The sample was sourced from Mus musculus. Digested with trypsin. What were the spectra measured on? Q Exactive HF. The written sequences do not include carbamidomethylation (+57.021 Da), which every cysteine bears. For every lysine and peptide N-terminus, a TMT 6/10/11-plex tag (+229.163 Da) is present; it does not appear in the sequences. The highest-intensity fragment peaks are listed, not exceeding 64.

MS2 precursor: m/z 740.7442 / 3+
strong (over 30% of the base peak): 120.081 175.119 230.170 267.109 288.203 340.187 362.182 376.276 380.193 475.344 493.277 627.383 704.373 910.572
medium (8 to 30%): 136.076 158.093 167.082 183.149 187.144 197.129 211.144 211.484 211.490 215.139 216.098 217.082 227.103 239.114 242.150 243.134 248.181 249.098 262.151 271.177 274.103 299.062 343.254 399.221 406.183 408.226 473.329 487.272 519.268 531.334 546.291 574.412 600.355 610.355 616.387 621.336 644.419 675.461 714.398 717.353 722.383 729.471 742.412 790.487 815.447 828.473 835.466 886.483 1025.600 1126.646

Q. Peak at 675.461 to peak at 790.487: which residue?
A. Delta = 115.026; match: aspartate (D) (residue mass 115.027).

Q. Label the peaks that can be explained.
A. 230.170 cleaved tag | 376.276 y1 | 475.344 y2 | 886.483 b6 | 815.447 b5 | 714.398 b4 | 487.272 b2 | 600.355 b3 | 675.461 y4 | 790.487 y5 | 574.412 y3

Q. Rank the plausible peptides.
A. QELNTAMSQVVDTVVK
Confidence in the match: highly likely, 90%

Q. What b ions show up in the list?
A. b2, b3, b4, b5 and b6.